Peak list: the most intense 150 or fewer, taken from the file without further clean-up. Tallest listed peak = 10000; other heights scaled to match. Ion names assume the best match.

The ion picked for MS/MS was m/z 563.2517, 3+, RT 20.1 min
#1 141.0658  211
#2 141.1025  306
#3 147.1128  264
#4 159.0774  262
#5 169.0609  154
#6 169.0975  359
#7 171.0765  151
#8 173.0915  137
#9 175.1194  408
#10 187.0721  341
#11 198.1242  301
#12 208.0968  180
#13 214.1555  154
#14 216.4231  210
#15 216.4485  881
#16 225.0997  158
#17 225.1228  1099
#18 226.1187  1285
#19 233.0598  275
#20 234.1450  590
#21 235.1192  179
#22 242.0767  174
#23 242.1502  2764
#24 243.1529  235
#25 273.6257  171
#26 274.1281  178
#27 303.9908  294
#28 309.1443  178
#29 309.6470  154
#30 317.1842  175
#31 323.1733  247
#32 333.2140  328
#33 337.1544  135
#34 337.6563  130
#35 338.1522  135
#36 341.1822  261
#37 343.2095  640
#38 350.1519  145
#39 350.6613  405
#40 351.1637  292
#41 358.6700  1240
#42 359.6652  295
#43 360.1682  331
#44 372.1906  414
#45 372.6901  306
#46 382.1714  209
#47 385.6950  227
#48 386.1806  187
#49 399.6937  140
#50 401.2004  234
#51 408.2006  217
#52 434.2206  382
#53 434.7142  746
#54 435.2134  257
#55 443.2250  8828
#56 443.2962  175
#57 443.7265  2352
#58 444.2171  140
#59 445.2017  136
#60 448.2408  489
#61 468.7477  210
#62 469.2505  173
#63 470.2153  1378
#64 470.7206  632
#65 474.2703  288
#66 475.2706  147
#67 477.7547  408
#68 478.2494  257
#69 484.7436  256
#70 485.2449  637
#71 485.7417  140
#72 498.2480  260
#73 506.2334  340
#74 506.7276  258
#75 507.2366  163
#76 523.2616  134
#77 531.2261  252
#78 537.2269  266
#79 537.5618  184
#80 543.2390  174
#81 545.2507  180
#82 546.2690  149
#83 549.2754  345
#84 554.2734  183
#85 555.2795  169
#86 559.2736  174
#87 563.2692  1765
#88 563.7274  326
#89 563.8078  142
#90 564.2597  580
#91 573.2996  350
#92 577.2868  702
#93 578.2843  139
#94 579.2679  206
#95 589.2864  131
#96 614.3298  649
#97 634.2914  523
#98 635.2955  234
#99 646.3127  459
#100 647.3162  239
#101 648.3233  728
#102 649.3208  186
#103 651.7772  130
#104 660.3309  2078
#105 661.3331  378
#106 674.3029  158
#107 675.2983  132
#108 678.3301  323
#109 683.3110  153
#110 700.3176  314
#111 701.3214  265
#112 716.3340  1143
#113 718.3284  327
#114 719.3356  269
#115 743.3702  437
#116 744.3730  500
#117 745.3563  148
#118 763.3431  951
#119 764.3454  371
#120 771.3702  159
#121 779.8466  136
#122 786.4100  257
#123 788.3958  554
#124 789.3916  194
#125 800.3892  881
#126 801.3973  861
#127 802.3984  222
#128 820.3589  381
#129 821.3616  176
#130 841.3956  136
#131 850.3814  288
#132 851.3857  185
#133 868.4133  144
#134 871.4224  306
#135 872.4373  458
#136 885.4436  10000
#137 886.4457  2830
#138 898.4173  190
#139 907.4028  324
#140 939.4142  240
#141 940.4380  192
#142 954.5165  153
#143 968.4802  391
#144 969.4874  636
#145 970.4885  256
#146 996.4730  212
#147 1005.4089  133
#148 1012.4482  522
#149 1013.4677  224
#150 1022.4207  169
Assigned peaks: 147.11 -> y1 | 159.08 -> a2 | 169.06 -> b2-H2O | 187.07 -> b2 | 234.15 -> y2 | 333.21 -> y3 | 445.20 -> y9-H2O++ | 448.24 -> y4 | 506.23 -> b5-H2O | 507.24 -> b5-H2O isotope | 559.27 -> y5-H2O | 577.29 -> y5 | 634.29 -> b6-H2O | 635.30 -> b6-H2O isotope | 648.32 -> y6 | 649.32 -> y6 isotope | 763.34 -> y7 | 764.35 -> y7 isotope | 779.85 -> y15++ | 820.36 -> b8-H2O | 821.36 -> b8-H2O isotope | 850.38 -> y8 | 851.39 -> y8 isotope | 907.40 -> y9 | 1022.42 -> b10-H2O
Match: EGSLHQEGSDAEDVSK, probability 0.90
Modifications: none; Monoisotopic mass: 1686.7333 Da; Intensity explained: 11%; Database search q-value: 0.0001; From protein: Proenkephalin-A (PENK, P01211); Taxon: Bos taurus; Precursor neutral mass: 1686.733 Da; Order taken from the database: S3-E7
Likely also present: HPSHSATPAGPGDEVAR [z=3] - 175.12 -> y1 | 235.12 -> b2 | 474.27 -> y4 | 646.31 -> y6 | 718.33 -> b7 | 743.37 -> y7 | 800.39 -> y8 | 968.48 -> y10

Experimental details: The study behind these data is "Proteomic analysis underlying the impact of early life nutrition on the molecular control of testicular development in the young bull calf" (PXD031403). Organism: Bos taurus. Conditions of this sample: material: testes parenchyma. The proteins were cleaved with trypsin. The peptide ions were fragmented by HCD; the mass spectrometer was Q Exactive.